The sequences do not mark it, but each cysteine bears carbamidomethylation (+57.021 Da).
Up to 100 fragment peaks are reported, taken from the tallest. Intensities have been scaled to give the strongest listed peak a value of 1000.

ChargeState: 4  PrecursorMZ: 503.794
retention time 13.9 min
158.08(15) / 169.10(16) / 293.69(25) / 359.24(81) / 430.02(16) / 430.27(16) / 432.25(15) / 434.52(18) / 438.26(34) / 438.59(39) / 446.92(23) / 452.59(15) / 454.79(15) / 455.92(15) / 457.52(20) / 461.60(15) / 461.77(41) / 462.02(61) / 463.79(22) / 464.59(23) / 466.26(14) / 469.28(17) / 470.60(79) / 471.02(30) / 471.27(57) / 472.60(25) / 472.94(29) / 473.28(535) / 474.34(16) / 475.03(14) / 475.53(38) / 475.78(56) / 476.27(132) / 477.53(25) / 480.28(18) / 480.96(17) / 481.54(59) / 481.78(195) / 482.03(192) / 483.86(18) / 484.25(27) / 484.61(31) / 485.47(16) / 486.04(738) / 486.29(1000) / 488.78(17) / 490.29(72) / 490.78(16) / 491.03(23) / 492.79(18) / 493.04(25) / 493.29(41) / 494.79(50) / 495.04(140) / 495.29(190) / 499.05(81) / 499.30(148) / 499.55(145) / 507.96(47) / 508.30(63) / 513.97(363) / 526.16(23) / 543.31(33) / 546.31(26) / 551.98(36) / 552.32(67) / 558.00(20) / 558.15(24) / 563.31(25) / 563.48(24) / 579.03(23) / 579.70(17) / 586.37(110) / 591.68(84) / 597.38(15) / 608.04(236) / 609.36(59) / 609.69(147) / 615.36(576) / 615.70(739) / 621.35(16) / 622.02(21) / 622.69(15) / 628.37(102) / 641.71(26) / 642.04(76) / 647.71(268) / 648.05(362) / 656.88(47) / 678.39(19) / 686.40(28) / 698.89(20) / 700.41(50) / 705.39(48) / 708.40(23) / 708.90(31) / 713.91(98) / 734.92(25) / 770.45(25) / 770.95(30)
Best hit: APATKKTKKTQENINARL
P(correct): 99%
Molecular formula: C86H154N28O27
Monoisotopic mass: 2011.1538 Da
Matched intensity: 68%
Taxon: Chlamydomonas reinhardtii
Observed mass: 2011.147 Da
Interpreted peaks: y3 = 359.24; y4 = 473.28; y5 = 586.37; y5^2+ = 293.69; y6 = 700.41; y12^2+ = 708.40; y12^3+ = 472.60; y14^3+ = 558.00; y15^3+ = 591.68; y16^3+ = 615.36; y16^4+ = 461.77; y17^3+ = 647.71; y17^4+ = 486.04; b2 = 169.10; b5 = 469.28; b6 = 597.38; b12^2+ = 656.88; b12^3+ = 438.26; b13^2+ = 713.91; b13^3+ = 476.27; b14^2+ = 770.45; b14^3+ = 513.97; b15^3+ = 551.98; b13-NH3^2+ = 705.39; precursor-H2O^4+ = 499.30; b12^3+ isotope = 438.59; y16^4+ isotope = 462.02; y12^3+ isotope = 472.94; y17^4+ isotope = 486.29; precursor-H2O^4+ isotope = 499.55; b15^3+ isotope = 552.32; y16^3+ isotope = 615.70; y17^3+ isotope = 648.05; y12^2+ isotope = 708.90; b14^2+ isotope = 770.95

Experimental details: The analysed material came from Chlamydomonas reinhardtii. Co-fractionation and crosslinking mass spectrometry to discover conserved protein complexes in Chlamydomonas reinhardtii. A native cell extract was separated by size exclusion chromatography. Each fraction was crosslinked with DSSO and digested with trypsin or chymotrypsin, and each digest was run twice. Recorded for this sample: run type: fraction series; strain: UTEX 90; material: whole-cell native extract; treatment: DSSO crosslinking (0.5 mM, 1 hour); extract: size exclusion chromatography fraction of native extract; fraction: SEC fraction 14. Digestion of the proteins employed chymotrypsin. Note that the data were acquired on Orbitrap Fusion Lumos with CID fragmentation.